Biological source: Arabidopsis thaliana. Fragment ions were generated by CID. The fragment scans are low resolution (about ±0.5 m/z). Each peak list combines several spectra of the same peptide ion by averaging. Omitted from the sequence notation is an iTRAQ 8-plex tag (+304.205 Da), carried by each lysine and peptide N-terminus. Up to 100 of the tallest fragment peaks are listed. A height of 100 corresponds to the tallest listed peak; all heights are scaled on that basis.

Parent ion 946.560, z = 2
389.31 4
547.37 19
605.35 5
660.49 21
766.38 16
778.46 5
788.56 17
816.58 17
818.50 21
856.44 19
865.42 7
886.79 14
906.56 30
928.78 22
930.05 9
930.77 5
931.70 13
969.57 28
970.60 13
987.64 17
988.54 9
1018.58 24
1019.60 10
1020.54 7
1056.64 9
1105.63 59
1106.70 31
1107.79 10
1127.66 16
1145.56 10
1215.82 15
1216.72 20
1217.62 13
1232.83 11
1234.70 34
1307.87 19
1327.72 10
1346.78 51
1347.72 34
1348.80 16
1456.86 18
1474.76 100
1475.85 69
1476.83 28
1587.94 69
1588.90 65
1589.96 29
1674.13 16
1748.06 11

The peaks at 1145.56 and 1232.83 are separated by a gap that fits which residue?
Observed difference: 87.27. Matching residue: serine (S). Residue mass: 87.03.

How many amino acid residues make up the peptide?
15 residues.

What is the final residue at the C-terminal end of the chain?
The residue is arginine (R).

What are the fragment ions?
389.31 -> y3 +LTR, 547.37 -> y5 +AS, 660.49 -> y6 +L, 818.50 -> y8 +AS, 1018.58 -> y10 +IS, 1105.63 -> y11 +S, 1346.78 -> y13 +LQ, 1474.76 -> y14 +Q, 987.64 -> b6, 1145.56 -> b8 +SA, 1232.83 -> b9 +S, 1216.72 -> y12-NH3, 1456.86 -> y14-H2O, 856.44 -> b5-H2O, 969.57 -> b6-H2O, 1056.64 -> b7-H2O, 1127.66 -> b8-H2O, 1327.72 -> b10-H2O, 988.54 -> b6 isotope, 1019.60 -> y10 isotope, 1106.70 -> y11 isotope, 1217.62 -> y12-NH3 isotope, 1347.72 -> y13 isotope, 1475.85 -> y14 isotope

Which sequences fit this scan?
IQLQSISASLASLTR, probability 99%

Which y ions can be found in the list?
y3, y5, y6, y8, y10, y11, y13 and y14.